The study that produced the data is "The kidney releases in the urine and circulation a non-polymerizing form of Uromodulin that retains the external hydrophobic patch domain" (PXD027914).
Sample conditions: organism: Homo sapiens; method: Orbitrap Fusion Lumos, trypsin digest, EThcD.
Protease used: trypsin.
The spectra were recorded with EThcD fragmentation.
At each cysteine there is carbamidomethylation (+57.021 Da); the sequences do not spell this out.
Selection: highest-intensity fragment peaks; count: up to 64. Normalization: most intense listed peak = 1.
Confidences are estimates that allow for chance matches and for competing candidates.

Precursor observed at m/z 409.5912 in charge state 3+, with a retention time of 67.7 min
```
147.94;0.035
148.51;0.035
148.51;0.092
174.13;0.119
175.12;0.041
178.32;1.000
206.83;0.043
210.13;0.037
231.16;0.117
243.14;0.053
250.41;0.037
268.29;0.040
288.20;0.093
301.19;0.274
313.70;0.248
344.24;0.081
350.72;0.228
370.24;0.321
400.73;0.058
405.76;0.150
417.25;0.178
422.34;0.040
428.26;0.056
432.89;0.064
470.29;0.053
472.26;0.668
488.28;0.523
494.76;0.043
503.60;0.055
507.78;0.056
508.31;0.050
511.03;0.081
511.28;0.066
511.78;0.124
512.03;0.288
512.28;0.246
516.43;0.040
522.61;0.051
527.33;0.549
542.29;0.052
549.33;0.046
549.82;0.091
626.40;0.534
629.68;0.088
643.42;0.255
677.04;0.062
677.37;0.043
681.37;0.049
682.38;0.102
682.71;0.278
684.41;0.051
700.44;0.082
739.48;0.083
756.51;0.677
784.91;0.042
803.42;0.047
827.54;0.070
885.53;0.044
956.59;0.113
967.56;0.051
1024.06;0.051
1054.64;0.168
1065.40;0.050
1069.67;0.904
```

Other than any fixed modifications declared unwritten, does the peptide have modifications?
None to report.

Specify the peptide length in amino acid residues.
Peptide length = 11 residues.

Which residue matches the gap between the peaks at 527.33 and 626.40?
The peaks are 99.07 apart, matching valine (V) with residue mass 99.07.

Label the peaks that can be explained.
1069.67 c10, 756.51 c7, 472.26 z4, 527.33 b5, 626.40 b6, 488.28 y4, 370.24 b7^2, 301.19 y5^2, 643.42 c6, 313.70 b6^2, 350.72 y6^2, 417.25 y3, 1054.64 z10, 405.76 b8^2, 174.13 c1, 231.16 c2, 956.59 c9, 288.20 y2, 739.48 b7, 700.44 y6, 344.24 c3, 827.54 c8, 428.26 b4, 470.29 b9^2, 684.41 z6, 175.12 y1

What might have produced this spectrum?
RGITVVLAEIR (99%)

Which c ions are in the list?
c1, c2, c3, c6, c7, c8, c9 and c10.

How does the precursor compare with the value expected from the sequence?
The calculated m/z comes out at 409.5908, for an error of +0.9 ppm.

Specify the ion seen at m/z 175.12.
The peak at m/z 175.12 is assigned to y1, which represents the last residue (R), charge 1+.